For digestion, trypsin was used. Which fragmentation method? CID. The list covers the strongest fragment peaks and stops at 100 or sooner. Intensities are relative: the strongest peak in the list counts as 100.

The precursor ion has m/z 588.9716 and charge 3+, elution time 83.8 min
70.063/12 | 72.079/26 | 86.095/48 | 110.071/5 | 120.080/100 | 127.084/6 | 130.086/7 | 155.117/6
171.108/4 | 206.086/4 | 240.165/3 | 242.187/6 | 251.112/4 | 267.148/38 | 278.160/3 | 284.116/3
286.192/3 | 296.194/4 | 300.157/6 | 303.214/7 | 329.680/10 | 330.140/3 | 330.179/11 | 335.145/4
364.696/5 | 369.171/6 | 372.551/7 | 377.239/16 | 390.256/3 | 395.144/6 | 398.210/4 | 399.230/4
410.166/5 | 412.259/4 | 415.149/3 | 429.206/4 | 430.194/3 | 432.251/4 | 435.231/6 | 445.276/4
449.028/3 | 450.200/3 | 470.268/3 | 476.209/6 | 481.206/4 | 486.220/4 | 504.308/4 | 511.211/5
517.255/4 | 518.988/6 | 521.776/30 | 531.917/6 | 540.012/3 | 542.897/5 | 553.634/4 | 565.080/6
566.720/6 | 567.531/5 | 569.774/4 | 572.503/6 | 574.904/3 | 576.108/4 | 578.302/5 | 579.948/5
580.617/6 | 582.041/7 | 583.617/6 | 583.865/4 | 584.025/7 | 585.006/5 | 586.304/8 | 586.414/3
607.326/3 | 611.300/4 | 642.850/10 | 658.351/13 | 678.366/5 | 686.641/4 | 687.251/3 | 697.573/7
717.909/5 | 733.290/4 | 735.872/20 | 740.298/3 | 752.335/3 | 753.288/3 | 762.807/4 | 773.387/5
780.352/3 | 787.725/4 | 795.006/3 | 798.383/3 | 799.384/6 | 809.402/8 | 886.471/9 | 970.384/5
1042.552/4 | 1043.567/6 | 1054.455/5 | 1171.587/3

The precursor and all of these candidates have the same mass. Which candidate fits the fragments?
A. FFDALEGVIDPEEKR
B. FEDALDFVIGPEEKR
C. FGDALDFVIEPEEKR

A: FFDALEGVIDPEEKR. How many b and y ions match? 17 for A, 5 for B and 5 for C.

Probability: 90%
Fragment assignments: 120.080: immonium F; 86.095: immonium L/I; 267.148: a2; 521.776: y9(2+); 72.079: immonium V; 735.872: y13(2+); 658.351: y5; 70.063: immonium P; 642.850: y11(2+); 329.680: y5(2+); 886.471: y7; 586.304: y10(2+); 809.402: y14(2+); 303.214: y2; 300.157: int. DAL; 678.366: y12(2+); 410.166: b3; 773.387: y6; 481.206: b4; 432.251: y3; 1042.552: y9; 286.192: y2-17; 1171.587: y10; 780.352: b7